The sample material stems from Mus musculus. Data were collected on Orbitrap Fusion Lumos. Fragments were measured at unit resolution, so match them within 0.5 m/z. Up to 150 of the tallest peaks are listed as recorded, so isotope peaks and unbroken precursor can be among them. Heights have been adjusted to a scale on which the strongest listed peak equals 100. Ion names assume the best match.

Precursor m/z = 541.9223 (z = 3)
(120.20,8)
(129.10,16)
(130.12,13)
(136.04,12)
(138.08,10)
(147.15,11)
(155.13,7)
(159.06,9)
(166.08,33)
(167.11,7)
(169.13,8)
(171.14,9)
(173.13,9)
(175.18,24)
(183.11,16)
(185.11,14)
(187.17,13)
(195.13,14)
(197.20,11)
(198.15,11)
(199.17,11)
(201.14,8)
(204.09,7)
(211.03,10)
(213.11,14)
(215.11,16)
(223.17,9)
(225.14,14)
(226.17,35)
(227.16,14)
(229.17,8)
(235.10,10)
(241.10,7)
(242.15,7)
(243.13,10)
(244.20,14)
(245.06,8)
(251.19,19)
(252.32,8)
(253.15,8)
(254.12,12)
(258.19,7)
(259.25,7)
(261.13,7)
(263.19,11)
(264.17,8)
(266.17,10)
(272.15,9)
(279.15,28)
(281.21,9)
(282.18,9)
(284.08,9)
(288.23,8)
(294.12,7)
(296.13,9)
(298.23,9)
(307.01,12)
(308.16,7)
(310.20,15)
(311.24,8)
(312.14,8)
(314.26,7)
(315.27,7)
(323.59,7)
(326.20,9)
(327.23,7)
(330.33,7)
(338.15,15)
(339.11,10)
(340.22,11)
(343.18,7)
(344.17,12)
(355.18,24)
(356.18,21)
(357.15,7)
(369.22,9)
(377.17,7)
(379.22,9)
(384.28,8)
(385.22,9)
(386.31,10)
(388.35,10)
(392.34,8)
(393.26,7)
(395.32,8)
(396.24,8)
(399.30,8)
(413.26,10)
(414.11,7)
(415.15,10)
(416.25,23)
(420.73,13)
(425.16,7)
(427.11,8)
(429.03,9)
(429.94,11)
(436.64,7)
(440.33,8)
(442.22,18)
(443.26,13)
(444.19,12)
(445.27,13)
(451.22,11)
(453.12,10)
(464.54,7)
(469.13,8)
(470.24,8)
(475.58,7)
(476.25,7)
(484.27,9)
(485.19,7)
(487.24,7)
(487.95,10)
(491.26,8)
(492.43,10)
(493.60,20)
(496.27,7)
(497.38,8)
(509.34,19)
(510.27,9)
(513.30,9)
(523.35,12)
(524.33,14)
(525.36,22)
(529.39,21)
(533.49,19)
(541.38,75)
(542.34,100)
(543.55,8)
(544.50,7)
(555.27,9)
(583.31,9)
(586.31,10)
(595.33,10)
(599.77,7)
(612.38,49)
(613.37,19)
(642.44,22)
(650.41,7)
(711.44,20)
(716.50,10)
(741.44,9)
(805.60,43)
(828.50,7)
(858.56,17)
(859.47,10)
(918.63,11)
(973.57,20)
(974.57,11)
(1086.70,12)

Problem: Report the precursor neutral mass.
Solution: 1622.745 Da; that is (m/z − 1.00728) times 3.

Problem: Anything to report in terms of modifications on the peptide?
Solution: Yes. To report: phosphorylation on S2.

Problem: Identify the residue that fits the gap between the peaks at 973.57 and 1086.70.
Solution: The peaks are 113.13 apart, matching leucine or isoleucine (L/I) with residue mass 113.08.

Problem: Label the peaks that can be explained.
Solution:
175.18: y1 +R
388.35: y3 +NV
525.36: y4 +H
612.38: y5 +S
711.44: y6 +V
858.56: y7 +F
429.94: y7^2
973.57: y8 +D
1086.70: y9 +L
595.33: y5-17
183.11: b2-98
253.15: a2
509.34: parent-98^3
120.20: imm. F
613.37: y5 iso1
859.47: y7 iso1
974.57: y8 iso1

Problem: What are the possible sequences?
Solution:
- LS[+79.9663]QELDFVSHNVR, 0.99

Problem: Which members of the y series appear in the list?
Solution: y1, y3, y4, y5, y6, y7, y8 and y9.

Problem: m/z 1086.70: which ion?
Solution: The annotation at m/z 1086.70 is y9, which stands for the last 9 residues (LDFVSHNVR), charge 1+.

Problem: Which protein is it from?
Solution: Nucleobindin-1 (Nucb1, Q02819), residues 84 to 96.